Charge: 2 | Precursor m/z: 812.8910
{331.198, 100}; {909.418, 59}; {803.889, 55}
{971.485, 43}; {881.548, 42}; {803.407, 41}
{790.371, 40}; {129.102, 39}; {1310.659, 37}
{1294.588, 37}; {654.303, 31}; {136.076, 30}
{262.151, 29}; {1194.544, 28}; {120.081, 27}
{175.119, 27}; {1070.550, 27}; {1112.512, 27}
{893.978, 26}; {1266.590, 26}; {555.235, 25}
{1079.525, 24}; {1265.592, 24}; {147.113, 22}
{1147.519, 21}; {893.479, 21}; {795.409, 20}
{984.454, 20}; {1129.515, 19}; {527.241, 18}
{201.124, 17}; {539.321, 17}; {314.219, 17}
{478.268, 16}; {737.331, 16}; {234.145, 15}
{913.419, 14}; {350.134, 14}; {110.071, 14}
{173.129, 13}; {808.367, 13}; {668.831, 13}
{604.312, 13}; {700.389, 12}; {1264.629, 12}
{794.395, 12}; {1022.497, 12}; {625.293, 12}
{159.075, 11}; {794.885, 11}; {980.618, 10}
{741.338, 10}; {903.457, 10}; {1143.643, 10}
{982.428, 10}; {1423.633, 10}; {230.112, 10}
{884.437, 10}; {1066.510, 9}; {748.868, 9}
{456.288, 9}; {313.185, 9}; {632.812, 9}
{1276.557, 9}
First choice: AGTMGHVSATSFFPSK
How sure: 0.90
Elemental formula: C72H109N19O22S | Matched intensity: 48% | Bond coverage: 12 of 15 | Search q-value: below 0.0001 | Measured neutral mass: 1623.767 Da | Residues whose order the peaks leave open: A1-G2, A9-T10, S11-F12
Fragment assignments: 331.20 y3+, 803.89 p-H2O++, 971.49 y9+, 129.10 y1-H2O+, 1294.59 b13+, 654.30 b7+, 120.08 immonium F, 1070.55 y10+, 1266.59 a13+, 555.24 b6+, 147.11 y1+, 1147.52 b12+, 795.41 y7-H2O+, 1129.52 b12-H2O+, 527.24 a6+, 478.27 y4+, 234.15 y2+, 913.42 b10+, 110.07 immonium H, 604.31 y11++, 1264.63 y12+, 159.08 int. GT, 741.34 b8+, 982.43 b11-H2O+, 230.11 b3+, 748.87 y14++, 313.19 y3-H2O+, 632.81 y12++

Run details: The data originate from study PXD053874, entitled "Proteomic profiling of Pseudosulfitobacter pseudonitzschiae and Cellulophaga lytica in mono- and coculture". The study covers Cellulophaga lytica and Pseudosulfitobacter pseudonitzschiae. Recorded for this sample: material: cells from agar colonies; medium: RMAR agar (1.2% agar). Proteins were proteolysed with trypsin. Peptides were fragmented with HCD and the spectra were recorded on Orbitrap Exploris 480.